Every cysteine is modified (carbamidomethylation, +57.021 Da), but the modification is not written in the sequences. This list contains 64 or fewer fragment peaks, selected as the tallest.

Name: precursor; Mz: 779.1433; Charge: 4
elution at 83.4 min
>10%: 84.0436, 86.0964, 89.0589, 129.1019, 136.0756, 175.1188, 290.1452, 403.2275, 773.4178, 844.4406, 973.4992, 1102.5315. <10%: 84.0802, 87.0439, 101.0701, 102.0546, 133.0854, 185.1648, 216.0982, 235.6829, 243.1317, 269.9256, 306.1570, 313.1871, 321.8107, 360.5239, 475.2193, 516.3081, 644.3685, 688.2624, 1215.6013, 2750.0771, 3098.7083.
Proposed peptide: SQDDEIGDGTTGVVVLAGALLEEAEQLLDR
Est. probability: 90%
Mods: none | Precursor error: +0.9 ppm | Explained intensity: 71% | Bond coverage: 12 of 29 | Protein's organism: Mus musculus | Observed mass: 3112.544 Da | Order not fixed by the main ion series: S1-Q2, D3-I6, G7-L20
Peak assignments:
175.1188,y1
290.1452,y2
403.2275,y3
516.3081,y4
644.3685,y5
773.4178,y6
844.4406,y7
973.4992,y8
1102.5315,y9
1215.6013,y10
216.0982,b2
688.2624,b6
243.1317,int. EI
313.1871,int. LAGA
84.0436,imm E-H2O
86.0964,imm L/I
101.0701,imm Q
102.0546,imm E

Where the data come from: Sample from Mus musculus. Experimental condition: material: neural progenitor cells (CD133+CD24–), lateral ganglionic eminence; genotype: Tet-on H2B-GFP transgenic; treatment: doxycycline pulse at E9.5; time: embryonic day 17.5. The peptides result from digestion with trypsin. Run on Q Exactive.